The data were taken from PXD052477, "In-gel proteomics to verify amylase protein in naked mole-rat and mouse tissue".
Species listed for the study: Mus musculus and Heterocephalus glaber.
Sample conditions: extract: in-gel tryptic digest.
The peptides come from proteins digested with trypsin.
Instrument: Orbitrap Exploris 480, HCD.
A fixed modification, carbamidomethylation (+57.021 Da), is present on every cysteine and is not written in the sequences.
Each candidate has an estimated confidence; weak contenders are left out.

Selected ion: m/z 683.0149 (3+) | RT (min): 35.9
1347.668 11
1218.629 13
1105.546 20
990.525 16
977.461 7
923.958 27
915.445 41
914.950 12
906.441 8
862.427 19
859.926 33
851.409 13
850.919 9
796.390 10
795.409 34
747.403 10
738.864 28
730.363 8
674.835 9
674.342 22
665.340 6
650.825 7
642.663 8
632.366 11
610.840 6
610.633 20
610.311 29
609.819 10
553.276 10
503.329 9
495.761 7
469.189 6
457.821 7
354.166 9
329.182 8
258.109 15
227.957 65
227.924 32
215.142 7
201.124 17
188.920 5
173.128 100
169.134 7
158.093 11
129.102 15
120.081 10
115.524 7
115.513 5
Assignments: 129.102 [y1-H2O], 173.128 [a2], 201.124 [b2], 258.109 [int QE], 329.182 [b3], 495.761 [y8 2+], 503.329 [y4], 553.276 [y9 2+], 609.819 [y10 2+], 632.366 [y5], 650.825 [b11 2+], 665.340 [y11-H2O 2+], 674.342 [y11 2+], 730.363 [y6-NH3], 738.864 [y12 2+], 747.403 [y6], 795.409 [y13 2+], 850.919 [y14-H2O 2+], 851.409 [y14-NH3 2+], 859.926 [y14 2+], 862.427 [y7], 914.950 [y15-H2O 2+], 915.445 [y15-NH3 2+], 923.958 [y15 2+], 990.525 [y8], 1105.546 [y9], 1218.629 [y10], 1347.668 [y11]
Best candidate: SIQEIQ(+0.98)ELDKDDESLRK (secure)
Chemical formula: C85H143N23O35; Calculated monoisotopic mass: 2046.0117 Da; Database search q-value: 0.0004; Neutral mass: 2046.023 Da; Stretches of unproven order: S1-I2, S14-K17